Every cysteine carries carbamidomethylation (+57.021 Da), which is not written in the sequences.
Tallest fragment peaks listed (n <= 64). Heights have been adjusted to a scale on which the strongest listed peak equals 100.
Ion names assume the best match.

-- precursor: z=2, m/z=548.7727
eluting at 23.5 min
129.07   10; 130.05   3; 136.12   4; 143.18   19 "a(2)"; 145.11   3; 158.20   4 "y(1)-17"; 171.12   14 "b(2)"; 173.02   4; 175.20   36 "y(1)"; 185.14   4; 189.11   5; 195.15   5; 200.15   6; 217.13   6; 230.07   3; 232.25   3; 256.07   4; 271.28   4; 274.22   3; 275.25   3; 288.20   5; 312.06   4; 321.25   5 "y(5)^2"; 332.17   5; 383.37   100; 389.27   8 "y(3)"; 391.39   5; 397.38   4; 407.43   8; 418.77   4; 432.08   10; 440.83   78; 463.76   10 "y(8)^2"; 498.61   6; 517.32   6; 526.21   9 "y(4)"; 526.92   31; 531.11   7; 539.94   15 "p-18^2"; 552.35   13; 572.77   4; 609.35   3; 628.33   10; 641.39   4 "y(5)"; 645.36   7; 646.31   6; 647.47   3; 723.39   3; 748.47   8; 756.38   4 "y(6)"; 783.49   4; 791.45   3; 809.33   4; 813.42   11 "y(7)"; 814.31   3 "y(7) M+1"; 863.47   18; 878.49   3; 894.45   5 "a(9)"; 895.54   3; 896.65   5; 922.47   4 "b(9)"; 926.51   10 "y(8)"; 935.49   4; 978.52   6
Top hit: AVLGDDHVDR (high, 98%)
Molecular formula: C45H73N15O17 | Precursor mass error: -0.0 ppm | Share of listed intensity explained: 26% | Cleavages seen: 7 of 9 | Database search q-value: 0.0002 | Source protein: 3-oxoadipate enol-lactone hydrolase/4-carboxymuconolactone decarboxylase (MSMEI_2542, I7FBV6) | Residues: 18-27 | Neutral mass: 1095.531 Da | Stretches of unproven order: A1-V2, V8-D9

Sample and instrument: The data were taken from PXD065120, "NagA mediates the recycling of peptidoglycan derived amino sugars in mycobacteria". In terms of species, the sample is from Mycolicibacterium smegmatis. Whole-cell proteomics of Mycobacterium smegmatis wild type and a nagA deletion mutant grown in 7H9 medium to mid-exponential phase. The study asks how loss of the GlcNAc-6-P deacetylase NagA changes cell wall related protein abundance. Experimental condition: material: whole cells; medium: Middlebrook 7H9; time: mid-exponential phase (OD600 0.8); genotype: wild type. Proteins were subjected to digestion with trypsin. Source instrument: Orbitrap Fusion. Fragment tolerance: 0.5 m/z.